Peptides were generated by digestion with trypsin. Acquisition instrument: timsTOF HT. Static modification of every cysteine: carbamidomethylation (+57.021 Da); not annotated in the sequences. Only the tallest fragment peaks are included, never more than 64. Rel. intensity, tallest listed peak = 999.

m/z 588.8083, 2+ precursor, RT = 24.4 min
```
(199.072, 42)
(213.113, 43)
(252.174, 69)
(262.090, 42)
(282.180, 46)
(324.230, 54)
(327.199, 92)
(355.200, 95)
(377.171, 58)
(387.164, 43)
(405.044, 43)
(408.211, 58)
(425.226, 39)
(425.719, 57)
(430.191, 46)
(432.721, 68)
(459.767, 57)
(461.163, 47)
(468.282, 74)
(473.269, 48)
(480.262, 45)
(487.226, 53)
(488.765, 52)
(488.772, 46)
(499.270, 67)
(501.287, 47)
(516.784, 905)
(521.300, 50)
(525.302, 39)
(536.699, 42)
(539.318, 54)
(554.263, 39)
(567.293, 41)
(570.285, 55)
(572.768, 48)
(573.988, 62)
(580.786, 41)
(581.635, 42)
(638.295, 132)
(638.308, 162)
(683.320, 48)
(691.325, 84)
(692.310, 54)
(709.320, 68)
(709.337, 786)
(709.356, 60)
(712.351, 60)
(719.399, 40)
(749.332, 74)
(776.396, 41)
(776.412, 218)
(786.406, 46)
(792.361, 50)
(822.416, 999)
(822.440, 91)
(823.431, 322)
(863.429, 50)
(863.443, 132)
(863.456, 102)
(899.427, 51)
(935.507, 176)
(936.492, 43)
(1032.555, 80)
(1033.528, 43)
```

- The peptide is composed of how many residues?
  It contains 12 residues.

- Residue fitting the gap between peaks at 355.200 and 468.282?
  Gap: 113.082 | Match: leucine or isoleucine (L/I) | Residue mass: 113.084

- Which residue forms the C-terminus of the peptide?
  It is lysine (K).

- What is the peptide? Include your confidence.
  GSPIIATESSSK
How sure: 99%
Not ruled out: nothing close

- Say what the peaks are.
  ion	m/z
int(PII)	324.23
b4	355.20
y4	408.21
b5	468.28
y10++	516.78
b6-H2O	521.30
b6	539.32
y6	638.30
y7-H2O	691.33
y7-NH3	692.31
y7	709.34
y8	822.42
y9	935.51
y10	1032.56

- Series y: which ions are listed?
  y4, y6, y7, y8, y9 and y10.

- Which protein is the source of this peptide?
  Phosphoglucomutase/phosphomannomutase (NEF87_004030, A0ABY6HW59), residues 282 to 293.

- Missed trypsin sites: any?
  None.

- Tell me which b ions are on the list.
  b4, b5 and b6.